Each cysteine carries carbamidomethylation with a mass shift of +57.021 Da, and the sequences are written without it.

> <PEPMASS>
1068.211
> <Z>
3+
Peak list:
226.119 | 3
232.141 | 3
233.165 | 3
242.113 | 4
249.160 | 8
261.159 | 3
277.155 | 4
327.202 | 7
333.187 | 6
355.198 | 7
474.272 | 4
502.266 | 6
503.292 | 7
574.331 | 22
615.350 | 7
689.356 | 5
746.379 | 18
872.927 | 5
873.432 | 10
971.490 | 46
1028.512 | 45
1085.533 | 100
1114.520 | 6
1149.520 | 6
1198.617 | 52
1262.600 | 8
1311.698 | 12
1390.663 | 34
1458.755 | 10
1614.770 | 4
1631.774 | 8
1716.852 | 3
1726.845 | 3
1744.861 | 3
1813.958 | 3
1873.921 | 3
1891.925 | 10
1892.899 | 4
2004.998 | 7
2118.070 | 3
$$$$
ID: YLNDETIYHIQPSGLFIIGGPQGDAGLTGR [confident, 99%]
Share of listed intensity explained: 95%
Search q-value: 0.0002
Peaks accounted for: 1085.533 y12, 1198.617 y13, 971.490 y10, 1028.512 y11, 1390.663 b11, 574.331 y6, 746.379 y8, 1311.698 y14, 1458.755 y15, 1891.925 b16, 873.432 b15(2+) isotope, 249.160 a2, 1262.600 b10, 1631.774 b14, 615.350 PSGLFI internal, 2004.998 b17, 355.198 PSGL internal, 503.292 y5, 502.266 PSGLF internal, 333.187 y3, 1149.520 b9, 872.927 b15(2+), 689.356 y7, 277.155 b2, 242.113 PSG internal, 1744.861 b15, 2118.070 b18, 1726.845 b15-18, 1873.921 b16-18, 261.159 LF internal, 1716.852 a15, 226.119 QP internal, 232.141 y2, 233.165 LF-28 internal

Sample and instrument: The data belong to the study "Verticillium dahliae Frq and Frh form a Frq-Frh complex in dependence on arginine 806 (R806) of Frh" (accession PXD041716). Sample from Verticillium dahliae JR2. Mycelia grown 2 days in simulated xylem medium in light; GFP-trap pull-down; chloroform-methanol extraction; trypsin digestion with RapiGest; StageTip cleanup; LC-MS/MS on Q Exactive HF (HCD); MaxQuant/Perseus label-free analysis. The proteins underwent trypsin digestion. Spectra from Q Exactive HF. Charge deconvolution was applied to those fragments whose charge was readable.